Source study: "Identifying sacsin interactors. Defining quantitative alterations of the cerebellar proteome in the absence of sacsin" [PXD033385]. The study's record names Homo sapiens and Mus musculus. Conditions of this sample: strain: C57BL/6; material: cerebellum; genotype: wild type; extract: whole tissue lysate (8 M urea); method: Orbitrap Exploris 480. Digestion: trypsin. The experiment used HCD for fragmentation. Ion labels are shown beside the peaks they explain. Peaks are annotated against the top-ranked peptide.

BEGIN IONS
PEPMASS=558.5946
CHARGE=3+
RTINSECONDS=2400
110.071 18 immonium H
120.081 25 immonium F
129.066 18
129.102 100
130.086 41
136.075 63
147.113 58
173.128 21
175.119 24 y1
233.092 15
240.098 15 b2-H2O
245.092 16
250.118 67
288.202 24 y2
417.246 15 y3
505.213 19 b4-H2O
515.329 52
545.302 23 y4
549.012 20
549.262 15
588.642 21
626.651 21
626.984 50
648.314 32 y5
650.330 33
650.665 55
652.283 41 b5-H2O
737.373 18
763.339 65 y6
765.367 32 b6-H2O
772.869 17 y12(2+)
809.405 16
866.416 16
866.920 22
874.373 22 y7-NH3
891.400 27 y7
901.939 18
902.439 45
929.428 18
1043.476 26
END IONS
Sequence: EQQHFLQDCQELR - almost certain, 99%
Formula: C70H108N22O24S; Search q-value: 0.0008; Organism: Mus musculus; Order not fixed by the main ion series: Q2-L6